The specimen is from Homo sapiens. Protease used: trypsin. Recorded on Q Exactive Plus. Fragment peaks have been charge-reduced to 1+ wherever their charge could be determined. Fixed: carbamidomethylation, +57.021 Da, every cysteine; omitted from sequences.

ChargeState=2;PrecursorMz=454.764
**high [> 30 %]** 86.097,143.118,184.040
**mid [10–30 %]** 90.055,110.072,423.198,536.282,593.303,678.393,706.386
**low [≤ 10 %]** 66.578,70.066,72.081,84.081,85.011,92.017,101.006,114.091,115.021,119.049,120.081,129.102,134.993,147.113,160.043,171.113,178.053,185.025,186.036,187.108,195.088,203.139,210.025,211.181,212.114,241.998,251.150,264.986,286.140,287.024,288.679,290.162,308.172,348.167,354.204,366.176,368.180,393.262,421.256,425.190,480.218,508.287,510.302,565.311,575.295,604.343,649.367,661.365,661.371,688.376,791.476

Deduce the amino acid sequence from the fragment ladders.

The precursor at m/z 454.764, charge 2+, has a neutral mass of 907.513 Da.

y-ion series, C-terminus onward, starting at 19.018 (water plus a proton):
y1 90.055: +71.037 = A
y2 203.139: +113.084 = L/I
y ion 510.302: +307.163 = an unassigned stretch
The gap from the last y ion to the whole peptide (MH+) is 398.22, which corresponds to an unassigned stretch

The b series is read from the N-terminus and starts from a proton (1.007):
b2 171.113: +170.106 = perhaps A + V, or G + L/I (order unknown)
b3 286.140: +115.027 = D
b5 536.282: +250.142 = perhaps H + L/I (order unknown)
b6 593.303: +57.021 = G
b7 706.386: +113.083 = L/I
The whole peptide (MH+ - H2O) lies 184.12 above the last b ion, matching perhaps A + L/I (order unknown)

From b 286.140, y 510.302 and the neutral mass: 113.09 = L/I
From b 536.282, y 510.302 and the neutral mass: 137.06 = H

What the steps support is [gap 170.106]DLHGLLA; they leave the rest open. Each L may be isoleucine.

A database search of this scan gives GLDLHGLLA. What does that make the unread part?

170.106 Da is GL, whose residues add up to 170.106.
Whole peptide: calculated 907.513 Da, measured 907.513.

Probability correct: 99%
Fragment assignments:
ion	m/z
imm L/I	86.097
a2	143.118
y1	90.055
a7	678.393
imm H	110.072
b6	593.303
b7	706.386
b5	536.282
int. DLHG	423.198
y2	203.139
b2	171.113
int. DLH	366.176
int. LHG	308.172
a5	508.287
int. HG	195.088
int. LHGL	421.256
int. LH	251.150
b7-H2O	688.376
b3	286.140
a6	565.311
b6-H2O	575.295
y5	510.302